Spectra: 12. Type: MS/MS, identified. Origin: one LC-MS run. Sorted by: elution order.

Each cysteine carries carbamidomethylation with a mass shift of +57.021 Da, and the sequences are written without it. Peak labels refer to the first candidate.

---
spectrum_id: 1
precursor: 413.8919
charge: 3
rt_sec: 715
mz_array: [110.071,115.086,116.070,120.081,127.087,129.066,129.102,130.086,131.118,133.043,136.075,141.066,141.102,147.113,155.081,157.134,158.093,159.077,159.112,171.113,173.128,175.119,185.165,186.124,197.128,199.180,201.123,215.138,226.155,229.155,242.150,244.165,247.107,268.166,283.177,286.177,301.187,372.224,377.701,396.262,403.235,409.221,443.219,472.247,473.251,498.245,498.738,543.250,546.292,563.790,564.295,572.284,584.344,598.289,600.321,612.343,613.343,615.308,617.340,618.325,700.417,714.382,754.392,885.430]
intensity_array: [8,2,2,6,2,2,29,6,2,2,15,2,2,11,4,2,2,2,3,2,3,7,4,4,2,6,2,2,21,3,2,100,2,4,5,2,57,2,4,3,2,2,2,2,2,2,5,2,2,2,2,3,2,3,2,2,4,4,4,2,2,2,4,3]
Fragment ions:
147.113  y1
546.292  y4
617.340  y5
754.392  y6
377.701  y6(2+)
885.430  y7
443.219  y7(2+)
563.790  y9(2+)
129.102  y1-H2O
130.086  y1-NH3
498.245  y8-H2O(2+)
498.738  y8-NH3(2+)
199.180  a2
110.071  immonium H
564.295  y9(2+) M+1
Assignment: LLQMHANERK - 99%
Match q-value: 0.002; Residues the ladder does not order: L2-Q3, N7-R9

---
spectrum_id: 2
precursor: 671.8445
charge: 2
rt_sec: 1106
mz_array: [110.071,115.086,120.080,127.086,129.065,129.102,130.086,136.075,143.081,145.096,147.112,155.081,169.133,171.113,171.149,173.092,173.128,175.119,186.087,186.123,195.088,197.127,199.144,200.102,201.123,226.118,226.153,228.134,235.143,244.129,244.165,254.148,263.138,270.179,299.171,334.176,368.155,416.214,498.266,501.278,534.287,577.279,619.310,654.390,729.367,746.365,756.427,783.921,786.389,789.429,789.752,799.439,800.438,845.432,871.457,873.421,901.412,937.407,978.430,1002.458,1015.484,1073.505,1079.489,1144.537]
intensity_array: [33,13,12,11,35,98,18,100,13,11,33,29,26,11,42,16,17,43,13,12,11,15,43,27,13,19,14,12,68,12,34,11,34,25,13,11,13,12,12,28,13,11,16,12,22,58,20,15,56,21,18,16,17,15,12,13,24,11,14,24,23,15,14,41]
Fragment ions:
175.119  y1
501.278  y4
729.367  y6
786.389  y7
901.412  y8
1002.458  y9
1073.505  y10
1144.537  y11
199.144  b2
270.179  b3
171.149  a2
226.118  int. AAT-H2O
244.129  int. AAT
Assignment: VVAATDGPMPQTR - 99%
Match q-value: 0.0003; Residues the ladder does not order: P8-M9, P10-T12

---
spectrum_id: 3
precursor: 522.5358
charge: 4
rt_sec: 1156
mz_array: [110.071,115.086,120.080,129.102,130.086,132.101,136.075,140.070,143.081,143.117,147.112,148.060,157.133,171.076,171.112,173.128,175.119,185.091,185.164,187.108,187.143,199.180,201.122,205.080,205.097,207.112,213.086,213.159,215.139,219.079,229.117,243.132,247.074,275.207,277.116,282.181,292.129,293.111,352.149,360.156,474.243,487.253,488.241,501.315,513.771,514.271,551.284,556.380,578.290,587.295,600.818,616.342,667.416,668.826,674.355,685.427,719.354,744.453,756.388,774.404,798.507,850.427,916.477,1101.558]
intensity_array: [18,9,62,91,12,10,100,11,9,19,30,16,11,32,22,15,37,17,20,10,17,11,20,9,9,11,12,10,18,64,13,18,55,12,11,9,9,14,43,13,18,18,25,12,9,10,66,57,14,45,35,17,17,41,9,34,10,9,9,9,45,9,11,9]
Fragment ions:
175.119  y1
501.315  y5
616.342  y6
916.477  y9
1101.558  y12
551.284  y12(2+)
600.818  y13(2+)
201.122  b2
774.404  b7
756.388  b7-H2O
513.771  b10-NH3(2+)
173.128  a2
514.271  b10-NH3(2+) M+1
Assignment: VTKENTTIVGGAGDKDAIAAR - 90%
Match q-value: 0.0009; Residues the ladder does not order: V1-T2, K3-T7, G10-A12, G13-K15, A17-A20

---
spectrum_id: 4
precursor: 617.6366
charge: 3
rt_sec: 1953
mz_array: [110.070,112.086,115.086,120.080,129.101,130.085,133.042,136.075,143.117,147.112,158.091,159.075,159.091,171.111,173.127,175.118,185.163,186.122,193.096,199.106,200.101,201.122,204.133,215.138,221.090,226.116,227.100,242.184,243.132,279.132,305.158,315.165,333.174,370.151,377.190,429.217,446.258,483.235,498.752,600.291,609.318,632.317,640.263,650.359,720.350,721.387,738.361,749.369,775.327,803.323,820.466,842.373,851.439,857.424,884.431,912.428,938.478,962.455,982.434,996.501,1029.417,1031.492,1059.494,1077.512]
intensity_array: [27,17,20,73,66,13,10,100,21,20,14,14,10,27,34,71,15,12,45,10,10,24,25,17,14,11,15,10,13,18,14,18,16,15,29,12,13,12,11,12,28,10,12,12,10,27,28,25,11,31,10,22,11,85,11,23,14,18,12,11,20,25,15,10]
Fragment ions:
147.112  y1
204.133  y2
333.174  y3
446.258  y4
609.318  y5
738.361  y6
851.439  y7
938.478  y8
370.151  b3
483.235  b4
842.373  b9
129.101  y1-H2O
130.085  y1-NH3
186.122  y2-H2O
315.165  y3-H2O
720.350  y6-H2O
632.317  y13-H2O(2+)
982.434  b11-H2O
110.070  immonium H
136.075  immonium Y
Assignment: MTHISTGGGASLEYLEGK - 99%
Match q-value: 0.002; Residues the ladder does not order: M1-H3, S5-G9
Looks chimeric with: GYRPQFYFR, charge 2, m/z 617.31; its peaks: y1 175.118, b2 221.090, b3 377.190, b6 749.369, y6 857.424, b7 912.428, b8 1059.494

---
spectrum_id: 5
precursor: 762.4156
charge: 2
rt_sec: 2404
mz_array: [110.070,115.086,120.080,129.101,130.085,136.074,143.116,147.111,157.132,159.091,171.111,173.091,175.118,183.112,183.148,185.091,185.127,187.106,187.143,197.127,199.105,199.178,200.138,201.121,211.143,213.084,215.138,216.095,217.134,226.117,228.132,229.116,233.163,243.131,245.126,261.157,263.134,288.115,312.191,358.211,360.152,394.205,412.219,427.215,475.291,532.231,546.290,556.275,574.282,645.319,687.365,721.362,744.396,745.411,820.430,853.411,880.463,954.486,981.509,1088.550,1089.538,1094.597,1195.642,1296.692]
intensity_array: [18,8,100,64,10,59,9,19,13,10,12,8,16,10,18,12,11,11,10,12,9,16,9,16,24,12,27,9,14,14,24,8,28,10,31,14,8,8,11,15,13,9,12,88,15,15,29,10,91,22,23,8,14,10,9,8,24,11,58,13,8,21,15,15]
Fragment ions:
147.111  y1
880.463  y7
981.509  y8
1094.597  y9
1195.642  y10
1296.692  y11
228.132  b2
129.101  y1-H2O
130.085  y1-NH3
412.219  b4-H2O
200.138  a2
120.080  immonium F
Assignment: LNTTITGLEMFRK - 99%
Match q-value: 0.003; Residues the ladder does not order: L1-N2, G7-R12

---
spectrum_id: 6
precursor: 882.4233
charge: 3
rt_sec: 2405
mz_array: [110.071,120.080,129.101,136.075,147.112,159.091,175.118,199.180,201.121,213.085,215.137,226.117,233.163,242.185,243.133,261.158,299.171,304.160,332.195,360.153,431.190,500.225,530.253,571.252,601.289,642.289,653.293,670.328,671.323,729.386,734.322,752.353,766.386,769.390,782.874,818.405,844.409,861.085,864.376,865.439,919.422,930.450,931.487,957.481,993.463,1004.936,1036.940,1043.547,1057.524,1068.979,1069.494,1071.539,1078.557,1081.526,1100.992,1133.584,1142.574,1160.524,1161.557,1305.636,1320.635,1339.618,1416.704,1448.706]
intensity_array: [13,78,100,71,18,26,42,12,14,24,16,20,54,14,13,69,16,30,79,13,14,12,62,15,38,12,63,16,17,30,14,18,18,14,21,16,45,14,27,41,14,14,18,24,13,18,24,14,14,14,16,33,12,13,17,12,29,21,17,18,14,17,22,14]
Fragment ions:
175.118  y1
304.160  y2
530.253  y4
601.289  y5
729.386  y6
844.409  y7
1071.539  y9
1142.574  y10
1305.636  y11
930.450  b9-NH3
299.171  int. ANI
120.080  immonium F
136.075  immonium Y
Assignment: YLALKGDADFMDYANIDKAPEER - 90%
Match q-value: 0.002; Residues the ladder does not order: Y1-D12, N15-I16, P20-E21

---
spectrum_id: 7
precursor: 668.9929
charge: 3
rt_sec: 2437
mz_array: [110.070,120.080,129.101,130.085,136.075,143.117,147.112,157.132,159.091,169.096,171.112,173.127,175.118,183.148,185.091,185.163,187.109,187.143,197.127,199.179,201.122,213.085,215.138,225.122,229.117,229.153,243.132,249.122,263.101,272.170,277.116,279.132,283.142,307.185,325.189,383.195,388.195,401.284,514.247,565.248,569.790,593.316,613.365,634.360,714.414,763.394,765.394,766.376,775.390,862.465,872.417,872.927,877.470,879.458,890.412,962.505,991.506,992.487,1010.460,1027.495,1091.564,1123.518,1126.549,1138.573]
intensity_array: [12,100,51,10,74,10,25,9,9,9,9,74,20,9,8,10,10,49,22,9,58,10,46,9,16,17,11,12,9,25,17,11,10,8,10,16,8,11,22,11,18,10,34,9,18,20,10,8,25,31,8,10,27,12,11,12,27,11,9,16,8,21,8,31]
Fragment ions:
175.118  y1
565.248  y5
775.390  y7
388.195  y7(2+)
890.412  y8
229.117  b2
872.417  y8-H2O
201.122  a2
136.075  immonium Y
Assignment: DIASQGIYPAVDPLDSTSR - 90%
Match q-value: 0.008; Residues the ladder does not order: D1-I2, A3-V11, P13-L14, D15-S18
Looks chimeric with: KTHNQGVFDVYTPDILR, charge 3, m/z 668.35; its peaks: y3 401.284, y5 613.365, b7 765.394, y7 877.470, y9 1091.564, b10 1126.549

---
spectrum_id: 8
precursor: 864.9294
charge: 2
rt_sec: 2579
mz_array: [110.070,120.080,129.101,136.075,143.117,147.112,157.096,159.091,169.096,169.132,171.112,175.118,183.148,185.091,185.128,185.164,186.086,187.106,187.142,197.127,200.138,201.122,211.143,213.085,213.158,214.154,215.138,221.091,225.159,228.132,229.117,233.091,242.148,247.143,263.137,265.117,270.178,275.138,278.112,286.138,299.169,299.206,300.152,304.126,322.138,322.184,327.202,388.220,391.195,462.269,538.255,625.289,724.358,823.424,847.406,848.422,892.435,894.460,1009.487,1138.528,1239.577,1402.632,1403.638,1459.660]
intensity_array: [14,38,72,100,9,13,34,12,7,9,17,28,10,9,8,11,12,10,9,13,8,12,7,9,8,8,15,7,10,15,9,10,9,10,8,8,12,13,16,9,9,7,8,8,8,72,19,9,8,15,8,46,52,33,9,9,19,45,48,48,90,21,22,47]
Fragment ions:
175.118  y1
322.184  y2
538.255  y4
625.289  y5
724.358  y6
823.424  y7
894.460  y8
1009.487  y9
1138.528  y10
1239.577  y11
1402.632  y12
1459.660  y13
157.096  b2
270.178  b3
327.202  b4
129.101  a2
299.206  a4
143.117  int. LG-CO
169.096  int. VS-H2O
171.112  int. LG
185.164  int. VL-CO
187.106  int. VS
213.158  int. VL
221.091  int. GY
265.117  int. YT
286.138  int. DAV
304.126  int. GYT-H2O
322.138  int. GYT
120.080  immonium F
136.075  immonium Y
1403.638  y12 M+1
Assignment: GVLGYTEDAVVSTDFR - 99%
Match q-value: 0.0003; Residues the ladder does not order: G1-V2, T13-D14

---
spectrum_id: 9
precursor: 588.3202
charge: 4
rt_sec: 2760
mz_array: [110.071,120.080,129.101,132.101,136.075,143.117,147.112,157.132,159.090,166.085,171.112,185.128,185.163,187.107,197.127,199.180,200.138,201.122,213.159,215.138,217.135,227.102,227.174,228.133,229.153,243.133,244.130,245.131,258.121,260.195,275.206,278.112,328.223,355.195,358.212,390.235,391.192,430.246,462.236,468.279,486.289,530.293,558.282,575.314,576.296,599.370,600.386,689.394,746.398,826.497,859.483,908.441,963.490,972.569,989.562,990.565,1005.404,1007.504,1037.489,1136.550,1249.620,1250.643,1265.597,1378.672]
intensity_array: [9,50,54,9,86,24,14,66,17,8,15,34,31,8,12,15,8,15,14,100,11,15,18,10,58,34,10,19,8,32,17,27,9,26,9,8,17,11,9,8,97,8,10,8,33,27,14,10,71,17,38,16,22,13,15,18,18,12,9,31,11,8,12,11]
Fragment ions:
147.112  y1
275.206  y2
390.235  y3
576.296  y5
746.398  y7
859.483  y8
430.246  y8(2+)
972.569  y9
243.133  b2
1249.620  b12
1378.672  b13
129.101  y1-H2O
187.107  y3-NH3(2+)
558.282  y5-H2O
215.138  a2
228.133  int. GLG
110.071  immonium H
Assignment: IESGIIHVGDEVEILGLGEDKK - 90%
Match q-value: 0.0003; Residues the ladder does not order: I1-E2, S3-V12, G16-L17, G18-E19

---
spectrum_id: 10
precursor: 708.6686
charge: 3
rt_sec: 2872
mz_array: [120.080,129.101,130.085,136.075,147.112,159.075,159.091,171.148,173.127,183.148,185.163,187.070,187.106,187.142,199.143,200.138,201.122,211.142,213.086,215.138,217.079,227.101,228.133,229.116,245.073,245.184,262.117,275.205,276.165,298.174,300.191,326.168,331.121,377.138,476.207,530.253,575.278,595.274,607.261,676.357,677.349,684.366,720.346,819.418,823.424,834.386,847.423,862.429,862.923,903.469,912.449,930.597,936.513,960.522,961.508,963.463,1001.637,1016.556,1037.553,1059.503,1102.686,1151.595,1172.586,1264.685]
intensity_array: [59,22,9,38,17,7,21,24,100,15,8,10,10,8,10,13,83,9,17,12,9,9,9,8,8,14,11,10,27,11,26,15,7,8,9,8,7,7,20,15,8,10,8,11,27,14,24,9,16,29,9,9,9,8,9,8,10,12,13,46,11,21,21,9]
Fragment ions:
276.165  y2
607.261  y5
720.346  y6
834.386  y7
476.207  b4
575.278  b5
187.106  a2
120.080  immonium F
Assignment: VDFNVPLDENFNITDDTR - 90%
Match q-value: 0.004; Residues the ladder does not order: V1-N4, P6-F11, T14-D16, T17-R18

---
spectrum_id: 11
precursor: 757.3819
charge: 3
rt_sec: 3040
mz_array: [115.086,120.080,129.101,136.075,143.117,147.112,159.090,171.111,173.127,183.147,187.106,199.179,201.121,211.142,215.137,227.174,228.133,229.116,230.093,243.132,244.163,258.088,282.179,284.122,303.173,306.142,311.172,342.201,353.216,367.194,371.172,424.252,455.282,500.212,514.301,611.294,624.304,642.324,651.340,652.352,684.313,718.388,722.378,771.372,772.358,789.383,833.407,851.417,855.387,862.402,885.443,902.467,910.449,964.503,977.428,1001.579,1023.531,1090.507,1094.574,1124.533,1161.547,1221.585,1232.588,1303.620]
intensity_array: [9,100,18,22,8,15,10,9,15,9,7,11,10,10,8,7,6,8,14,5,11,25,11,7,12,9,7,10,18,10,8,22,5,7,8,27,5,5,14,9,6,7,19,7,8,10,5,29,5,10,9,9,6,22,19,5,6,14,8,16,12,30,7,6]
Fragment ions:
147.112  y1
367.194  y3
651.340  y6
722.378  y7
851.417  y8
964.503  y9
1124.533  y10
1221.585  y11
611.294  y11(2+)
171.111  b2
228.133  b3
789.383  b8
902.467  b9
129.101  y1-H2O
833.407  y8-H2O
624.304  b7-H2O
771.372  b8-H2O
772.358  b8-NH3
885.443  b9-NH3
143.117  a2
215.137  int. IE-CO
230.093  int. PC-CO
243.132  int. IE
258.088  int. PC
371.172  int. PCI
500.212  int. PCIE
120.080  immonium F
136.075  immonium Y
Assignment: VAGQANTFIFPCIEAGNIGYK - 99%
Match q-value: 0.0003; Residues the ladder does not order: V1-A2, Q4-F8, G16-I18, G19-Y20

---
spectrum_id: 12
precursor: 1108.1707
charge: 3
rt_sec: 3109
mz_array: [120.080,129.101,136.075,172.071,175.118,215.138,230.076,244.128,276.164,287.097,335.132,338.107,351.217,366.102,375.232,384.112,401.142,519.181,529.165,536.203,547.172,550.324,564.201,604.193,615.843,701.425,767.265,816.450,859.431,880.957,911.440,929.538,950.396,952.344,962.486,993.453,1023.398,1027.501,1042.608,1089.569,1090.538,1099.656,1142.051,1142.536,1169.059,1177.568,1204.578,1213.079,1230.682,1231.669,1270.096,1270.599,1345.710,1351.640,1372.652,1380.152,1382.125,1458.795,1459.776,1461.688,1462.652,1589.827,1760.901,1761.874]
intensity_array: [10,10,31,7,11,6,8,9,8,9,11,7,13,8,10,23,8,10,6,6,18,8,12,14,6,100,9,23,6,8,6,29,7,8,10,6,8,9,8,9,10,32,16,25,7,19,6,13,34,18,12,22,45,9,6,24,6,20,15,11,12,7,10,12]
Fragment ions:
175.118  y1
276.164  y2
375.232  y3
701.425  y6
351.217  y6(2+)
816.450  y7
929.538  y8
1042.608  y9
1099.656  y10
550.324  y10(2+)
1230.682  y11
615.843  y11(2+)
1345.710  y12
1458.795  y13
1589.827  y14
1760.901  y16
880.957  y16(2+)
962.486  y17(2+)
1142.051  y20(2+)
1177.568  y21(2+)
1213.079  y22(2+)
1270.096  y23(2+)
1351.640  y24(2+)
1380.152  y25(2+)
1461.688  y26(2+)
230.076  b3
287.097  b4
401.142  b5
564.201  b6
1169.059  y21-NH3(2+)
1204.578  y22-NH3(2+)
384.112  b5-NH3
547.172  b6-NH3
604.193  b7-NH3
767.265  b8-NH3
952.344  b10-NH3
172.071  int. GN
244.128  int. AAT
335.132  int. GNY
136.075  immonium Y
1270.599  y23(2+) M+1
Assignment: GGDGNYGYNAATEEYGNMIDMGILDPTKVTR - 99%
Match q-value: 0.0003; Residues the ladder does not order: G1-D3, T12-E14, G16-N17, P26-K28

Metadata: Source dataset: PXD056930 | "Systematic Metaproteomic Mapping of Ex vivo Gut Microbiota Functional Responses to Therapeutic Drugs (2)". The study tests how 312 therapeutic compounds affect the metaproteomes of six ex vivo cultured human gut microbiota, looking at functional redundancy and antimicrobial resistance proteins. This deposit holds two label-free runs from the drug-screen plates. Sample conditions: organism: human gut metagenome; material: feces (ex vivo cultured gut microbiota). Digestion protease: trypsin. Instrument: Orbitrap Exploris 480, HCD.